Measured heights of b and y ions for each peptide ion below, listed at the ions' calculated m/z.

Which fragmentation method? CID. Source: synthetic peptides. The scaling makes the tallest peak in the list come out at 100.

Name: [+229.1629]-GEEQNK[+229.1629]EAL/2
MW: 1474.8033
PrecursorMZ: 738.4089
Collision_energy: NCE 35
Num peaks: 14
287.192 3 b1
416.234 18 b2
545.277 17 b3
572.822 23 b6²⁺
595.317 2 y8²⁺
637.343 100 b7²⁺
672.862 76 b8²⁺
673.335 45 b4
689.440 15 y4
787.378 7 b5
803.482 10 y5
931.541 15 y6
1060.584 14 y7
1189.626 4 y8

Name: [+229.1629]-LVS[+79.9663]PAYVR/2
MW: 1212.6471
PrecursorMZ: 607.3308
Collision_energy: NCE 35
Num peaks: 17
175.119 29 y1
254.648 4 y4²⁺
274.187 71 y2
303.174 3 y5²⁺
343.254 61 b1
386.673 21 y6²⁺
436.207 6 y7²⁺
437.251 100 y3
442.323 67 b2
508.288 21 y4
609.321 2 b3
706.374 2 b4
772.339 21 y6
777.411 69 b5
871.407 20 y7
940.474 78 b6
1039.543 64 b7

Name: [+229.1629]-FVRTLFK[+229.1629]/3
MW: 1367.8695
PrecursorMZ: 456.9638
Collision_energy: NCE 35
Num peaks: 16
188.642 3 y1²⁺
262.176 6 y2²⁺
316.708 60 b3²⁺
318.718 2 y3²⁺
367.232 11 b4²⁺
376.276 64 y1
377.239 18 b1
423.774 11 b5²⁺
447.292 3 y5²⁺
476.307 18 b2
496.826 7 y6²⁺
497.308 26 b6²⁺
523.344 100 y2
636.428 24 y3
737.476 23 y4
846.540 1 b5

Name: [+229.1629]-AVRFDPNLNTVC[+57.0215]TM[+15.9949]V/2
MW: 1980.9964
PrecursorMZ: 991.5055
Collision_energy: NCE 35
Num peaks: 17
526.200 4 y4
556.377 2 b3
679.375 2 b10²⁺
703.445 2 b4
728.909 6 b11²⁺
808.924 8 b12²⁺
818.472 100 b5
840.359 2 y7
859.448 14 b13²⁺
932.966 20 b14²⁺
1029.568 2 b7
1142.652 6 b8
1164.539 42 y10
1256.695 6 b9
1357.743 4 b10
1456.811 18 b11
1616.842 2 b12